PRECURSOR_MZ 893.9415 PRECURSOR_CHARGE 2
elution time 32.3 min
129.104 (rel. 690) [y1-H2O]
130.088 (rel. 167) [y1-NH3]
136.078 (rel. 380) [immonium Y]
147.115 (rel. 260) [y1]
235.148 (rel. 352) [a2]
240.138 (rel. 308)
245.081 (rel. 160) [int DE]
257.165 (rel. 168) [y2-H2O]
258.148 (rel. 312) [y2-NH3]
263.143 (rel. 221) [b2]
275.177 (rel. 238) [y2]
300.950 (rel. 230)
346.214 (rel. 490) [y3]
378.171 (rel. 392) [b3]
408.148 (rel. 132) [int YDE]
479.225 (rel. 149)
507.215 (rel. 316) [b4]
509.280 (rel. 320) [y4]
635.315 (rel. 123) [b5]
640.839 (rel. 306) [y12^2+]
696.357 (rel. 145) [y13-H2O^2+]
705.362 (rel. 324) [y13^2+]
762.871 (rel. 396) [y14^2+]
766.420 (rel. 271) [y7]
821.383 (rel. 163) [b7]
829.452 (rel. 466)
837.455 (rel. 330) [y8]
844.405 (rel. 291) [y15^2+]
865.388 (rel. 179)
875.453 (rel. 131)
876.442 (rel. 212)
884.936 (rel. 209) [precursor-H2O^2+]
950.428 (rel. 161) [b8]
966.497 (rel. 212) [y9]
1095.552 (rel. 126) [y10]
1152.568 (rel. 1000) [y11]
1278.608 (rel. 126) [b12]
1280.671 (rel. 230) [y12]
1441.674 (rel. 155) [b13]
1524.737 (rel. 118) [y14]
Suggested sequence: VYDEKGEEAGSLYAQK 99%
Calculated mass: 1785.8421 Da
Error: +14.7 ppm
Explained intensity: 85%
Bond coverage: 13 of 15
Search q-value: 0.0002
Order not fixed by the main ion series: G10-L12

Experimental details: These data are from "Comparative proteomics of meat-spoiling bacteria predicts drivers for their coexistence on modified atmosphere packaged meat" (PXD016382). The sample: material: bacterial cells; medium: meat simulation medium; time: exponential growth phase. Peptides were generated by digestion with trypsin. The mass spectrometer used was Q Exactive HF-X, with HCD as the fragmentation method.